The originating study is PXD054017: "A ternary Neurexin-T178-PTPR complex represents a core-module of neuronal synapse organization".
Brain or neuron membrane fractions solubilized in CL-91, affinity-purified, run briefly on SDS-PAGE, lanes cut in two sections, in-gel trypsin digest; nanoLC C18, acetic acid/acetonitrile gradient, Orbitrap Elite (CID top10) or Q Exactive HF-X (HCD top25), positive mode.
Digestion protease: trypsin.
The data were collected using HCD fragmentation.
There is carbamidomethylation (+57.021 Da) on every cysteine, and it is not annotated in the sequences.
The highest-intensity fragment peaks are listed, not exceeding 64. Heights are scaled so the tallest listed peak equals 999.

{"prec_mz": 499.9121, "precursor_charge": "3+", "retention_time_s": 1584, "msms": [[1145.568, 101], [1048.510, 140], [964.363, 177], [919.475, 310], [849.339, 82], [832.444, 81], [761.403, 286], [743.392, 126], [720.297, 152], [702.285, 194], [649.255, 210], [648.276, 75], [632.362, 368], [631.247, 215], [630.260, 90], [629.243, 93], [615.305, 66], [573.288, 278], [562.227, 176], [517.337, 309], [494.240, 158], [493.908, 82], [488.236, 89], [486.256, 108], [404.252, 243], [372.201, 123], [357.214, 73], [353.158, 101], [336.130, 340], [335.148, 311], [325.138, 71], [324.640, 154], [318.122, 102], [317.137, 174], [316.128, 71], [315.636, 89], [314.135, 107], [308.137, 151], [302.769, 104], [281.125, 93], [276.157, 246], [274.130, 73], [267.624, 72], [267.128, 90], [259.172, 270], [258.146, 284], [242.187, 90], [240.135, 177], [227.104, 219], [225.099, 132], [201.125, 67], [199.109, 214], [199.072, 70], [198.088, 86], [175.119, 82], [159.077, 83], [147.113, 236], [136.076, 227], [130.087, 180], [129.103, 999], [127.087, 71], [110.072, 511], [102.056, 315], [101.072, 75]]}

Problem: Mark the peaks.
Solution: 147.113 = y1 +K, 276.157 = y2 +E, 404.252 = y3 +K, 517.337 = y4 +L, 259.172 = y4(2+), 632.362 = y5 +D, 761.403 = y6 +E, 832.444 = y7 +A, 919.475 = y8 +S, 1048.510 = y9 +E, 1145.568 = y10 +P, 573.288 = y10(2+), 353.158 = b3 +QSH, 129.103 = y1-H2O, 130.087 = y1-NH3, 258.146 = y2-H2O, 743.392 = y6-H2O, 372.201 = y6-H2O(2+), 198.088 = b2-H2O, 199.072 = b2-NH3, 335.148 = b3-H2O, 336.130 = b3-NH3, 562.227 = b5-NH3, 281.125 = b5-H2O(2+), 648.276 = b6-H2O, 649.255 = b6-NH3, 324.640 = b6-H2O(2+), 325.138 = b6-NH3(2+), 720.297 = b7-NH3, 849.339 = b8-NH3, 964.363 = b9-NH3, 101.072 = a1, 493.908 = p-H2O(3+), 494.240 = p-NH3(3+), 159.077 = internal-SA, 199.109 = internal-PE-CO, 225.099 = internal-SH, 227.104 = internal-PE, 242.187 = internal-LK, 314.135 = internal-PES, 357.214 = internal-DLK, 486.256 = internal-EDLK, 629.243 = internal-PESAED, 102.056 = immonium E, 110.072 = immonium H

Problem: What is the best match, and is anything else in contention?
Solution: QSHPESAEDLKEK
Posterior probability: 0.99

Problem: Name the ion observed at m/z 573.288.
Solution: The signal at m/z 573.288 corresponds to y10(2+), namely the last 10 residues (PESAEDLKEK), charge 2+.

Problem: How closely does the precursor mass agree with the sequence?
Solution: Compared with the calculated m/z (499.9108), the error amounts to +2.5 ppm.

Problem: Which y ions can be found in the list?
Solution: y1, y2, y3, y4, y5, y6, y7, y8, y9 and y10.